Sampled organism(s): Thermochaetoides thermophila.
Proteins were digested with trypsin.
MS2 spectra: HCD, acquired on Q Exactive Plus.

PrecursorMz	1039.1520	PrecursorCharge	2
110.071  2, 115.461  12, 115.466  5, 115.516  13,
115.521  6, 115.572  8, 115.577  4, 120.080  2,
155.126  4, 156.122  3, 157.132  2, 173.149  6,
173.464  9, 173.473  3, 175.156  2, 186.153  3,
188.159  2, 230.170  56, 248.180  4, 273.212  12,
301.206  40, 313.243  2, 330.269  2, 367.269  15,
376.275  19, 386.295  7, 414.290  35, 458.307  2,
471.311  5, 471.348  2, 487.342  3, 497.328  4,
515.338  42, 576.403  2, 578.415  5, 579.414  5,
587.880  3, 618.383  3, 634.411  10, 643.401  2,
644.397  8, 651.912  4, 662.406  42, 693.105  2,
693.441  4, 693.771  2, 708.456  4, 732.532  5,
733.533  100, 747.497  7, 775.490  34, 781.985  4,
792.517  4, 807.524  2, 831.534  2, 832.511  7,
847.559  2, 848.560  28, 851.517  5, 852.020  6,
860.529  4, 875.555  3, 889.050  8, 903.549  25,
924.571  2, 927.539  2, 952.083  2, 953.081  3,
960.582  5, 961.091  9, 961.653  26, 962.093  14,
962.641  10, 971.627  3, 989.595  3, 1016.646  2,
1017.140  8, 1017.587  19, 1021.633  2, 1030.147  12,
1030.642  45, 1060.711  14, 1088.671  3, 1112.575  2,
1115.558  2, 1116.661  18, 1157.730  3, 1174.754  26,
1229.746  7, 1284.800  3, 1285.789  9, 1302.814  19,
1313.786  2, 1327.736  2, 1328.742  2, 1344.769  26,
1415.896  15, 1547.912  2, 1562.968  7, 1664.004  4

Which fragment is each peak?
376.275 -> y1, 733.533 -> y2, 848.560 -> y3, 1060.711 -> y5, 1174.754 -> y6, 587.880 -> y6 2+, 1302.814 -> y7, 651.912 -> y7 2+, 1415.896 -> y8, 708.456 -> y8 2+, 1562.968 -> y9, 781.985 -> y9 2+, 1664.004 -> y10, 832.511 -> y10 2+, 889.050 -> y11 2+, 301.206 -> b1, 414.290 -> b2, 515.338 -> b3, 662.406 -> b4, 775.490 -> b5, 903.549 -> b6, 1017.587 -> b7, 1116.661 -> b8, 1229.746 -> b9, 1344.769 -> b10, 851.517 -> b11 2+, 831.534 -> y3-NH3, 1157.730 -> y6-NH3, 1284.800 -> y7-H2O, 1285.789 -> y7-NH3, 643.401 -> y7-NH3 2+, 497.328 -> b3-H2O, 644.397 -> b4-H2O, 1327.736 -> b10-NH3, 273.212 -> a1, 386.295 -> a2, 487.342 -> a3, 634.411 -> a4, 747.497 -> a5, 875.555 -> a6, 989.595 -> a7, 1088.671 -> a8, 1030.147 -> precursor-H2O 2+, 1030.642 -> precursor-NH3 2+, 120.080 -> Imm-F, 230.170 -> intact tag, 852.020 -> b11 2+ isotope, 1328.742 -> b10-NH3 isotope

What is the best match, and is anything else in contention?
[TMT6plex]-ALTFLQNVIDK[TMT6plex]K[TMT6plex] [high, 99%]

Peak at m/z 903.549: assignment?
m/z 903.549 is b6: the first 6 residues (ALTFLQ), charge 1+.

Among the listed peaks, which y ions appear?
y1, y2, y3, y5, y6, y7, y8, y9, y10 and y11.